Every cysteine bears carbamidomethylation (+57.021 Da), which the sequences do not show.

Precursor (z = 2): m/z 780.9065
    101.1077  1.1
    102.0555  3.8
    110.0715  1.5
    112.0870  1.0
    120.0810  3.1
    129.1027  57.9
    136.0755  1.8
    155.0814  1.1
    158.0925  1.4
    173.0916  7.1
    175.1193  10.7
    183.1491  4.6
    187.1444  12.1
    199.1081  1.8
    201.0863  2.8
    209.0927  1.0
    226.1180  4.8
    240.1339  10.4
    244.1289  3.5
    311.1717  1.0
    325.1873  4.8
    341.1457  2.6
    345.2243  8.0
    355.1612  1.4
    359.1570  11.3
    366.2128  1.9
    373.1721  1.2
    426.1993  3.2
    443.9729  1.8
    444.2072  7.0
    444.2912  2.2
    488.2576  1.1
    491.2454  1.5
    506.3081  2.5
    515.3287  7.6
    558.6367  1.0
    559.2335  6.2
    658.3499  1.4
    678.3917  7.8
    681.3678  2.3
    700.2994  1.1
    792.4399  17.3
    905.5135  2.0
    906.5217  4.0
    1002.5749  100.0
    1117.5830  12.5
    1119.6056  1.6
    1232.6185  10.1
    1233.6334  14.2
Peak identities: 101.1077 [imm(K)], 102.0555 [imm(E)], 112.0870 [imm(R-NH3)], 136.0755 [imm(Y)], 158.0925 [y(1)-NH3], 173.0916 [a(2)], 175.1193 [y(1)], 201.0863 [b(2)], 244.1289 [internal-KD], 311.1717 [b(3)-H2O], 325.1873 [internal-PIN], 345.2243 [y(3)], 355.1612 [internal-EKD-H2O], 359.1570 [internal-KDD], 373.1721 [internal-EKD], 426.1993 [b(4)-H2O], 444.2072 [b(4)], 444.2912 [y(4)], 515.3287 [y(5)], 559.2335 [b(5)], 658.3499 [internal-PINYAV], 678.3917 [y(6)], 792.4399 [y(7)], 905.5135 [y(8)], 1002.5749 [y(9)], 1117.5830 [y(10)], 1232.6185 [y(11)]
Proposed peptide: AEKDDPINYAVGLR
Reliability: very high
Modifications: none
Elemental formula: C68H109N19O23
Calculated mass: 1559.7944 Da
Matched intensity: 64%
Bonds covered: 11 of 13
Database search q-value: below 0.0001
Observed mass: 1559.798 Da

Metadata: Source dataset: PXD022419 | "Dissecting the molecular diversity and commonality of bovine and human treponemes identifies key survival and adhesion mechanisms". Experimental condition: material: cell pellet. Proteins were subjected to digestion with trypsin. These spectra were measured on Q Exactive.